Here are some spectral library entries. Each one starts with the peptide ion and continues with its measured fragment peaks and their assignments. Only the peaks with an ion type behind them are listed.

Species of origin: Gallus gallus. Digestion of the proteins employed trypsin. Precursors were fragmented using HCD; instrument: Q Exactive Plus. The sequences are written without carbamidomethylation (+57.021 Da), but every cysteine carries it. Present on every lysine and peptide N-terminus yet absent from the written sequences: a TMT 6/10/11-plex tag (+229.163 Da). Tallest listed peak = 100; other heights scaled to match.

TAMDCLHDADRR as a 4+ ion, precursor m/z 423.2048
104.0531 6 M immonium
110.0715 100 H immonium
112.0873 7 R-17 immonium
133.0431 5 C(cam) immonium
158.0917 3 y1-17
166.1134 4 y2^2
175.1187 27 y1
230.1699 22 whole tag
259.1458 4 y4^2
331.2177 10 b1
376.6758 4 y6-17^2
385.1875 7 y6^2
402.2551 14 b2
441.7288 5 y7^2
533.2935 5 b3
579.2599 4 y9^2
615.2858 3 y5-17
648.3184 8 b4
Est. probability: 0.99

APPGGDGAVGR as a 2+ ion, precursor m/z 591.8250
112.0873 6 R-17 immonium
158.0919 11 y1-17
175.1188 29 y1
215.1131 10 y2-17
230.1699 89 whole tag
232.1404 6 y2
273.2120 62 a1
301.2071 89 b1
314.1823 6 y3-17
327.1292 7 PGGD internal
331.2111 4 y3
384.1940 3 y9-18^2
393.1978 36 y9^2
398.2588 9 b2
424.1819 19 PPGGD internal
441.7243 61 y10^2
459.2665 91 y5
481.2003 3 PPGGDG internal
552.3331 3 b4
557.2709 3 y6-17
631.3170 4 y7
688.3362 19 y8
724.3817 15 b6
781.4039 8 b7
785.3885 36 y9
824.4430 5 a8
852.4398 15 b8
864.4307 11 y10-18
865.4163 11 y10-17
882.4417 100 y10
951.5085 4 b9
Est. probability: 0.99

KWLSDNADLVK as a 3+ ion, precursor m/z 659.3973
230.1700 77 whole tag
294.2177 18 b1^2
376.2751 85 y1
387.2554 15 b2^2
443.7970 21 b3^2
475.3430 34 y2
487.3157 7 b4^2
544.8289 77 b5^2
587.4348 14 b1
588.4288 35 y3
601.8483 30 b6^2
637.3671 16 b7^2
653.3903 17 prec-18^3
653.7190 31 prec-17^3
685.8781 6 b8-18^2
686.3748 9 b8-17^2
694.8812 100 b8^2
703.4579 17 y4
751.4219 19 b9^2
774.4962 11 y5
800.9569 7 b10^2
888.5350 20 y6
1088.6395 5 b5
1090.5903 13 y8
Est. probability: 0.99

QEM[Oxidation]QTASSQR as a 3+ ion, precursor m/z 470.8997
101.0714 25 Q immonium
102.0553 11 E immonium
112.0872 8 R-17 immonium
158.0923 12 y1-17
175.1192 40 y1
216.0983 7 SQ internal
230.1702 18 whole tag
285.1658 8 y2-18
286.1509 10 y2-17
303.1776 6 y2
330.2343 12 a1
358.2287 49 b1
373.1828 6 y3-17
380.1900 6 y7-18^2
390.2095 24 y3
459.2794 17 a2
469.2620 5 b2-18
477.2418 76 y4
487.2723 100 b2
531.2543 6 y5-17
548.2786 87 y5
570.3087 19 b3-64
634.3066 29 b3
649.3257 34 y6
698.3621 7 b4-64
760.3597 15 y7-17
777.3787 10 y7
Est. probability: 0.99

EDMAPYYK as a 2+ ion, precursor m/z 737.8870
136.0757 4 Y immonium
230.1701 100 whole tag
233.1274 4 PY-28 internal
261.1227 3 PY internal
331.2170 14 a1
359.2118 17 b1
376.2761 36 y1
474.2397 85 b2
539.3392 27 y2
577.2871 5 a3
605.2775 44 b3
648.3214 16 a4
676.3166 58 b4
702.4014 10 y3
773.3726 6 b5
799.4542 82 y4
870.4975 17 y5
908.4363 5 a6
936.4349 15 b6
1001.5341 22 y6
1099.4926 11 b7
1116.5593 15 y7
Est. probability: 0.99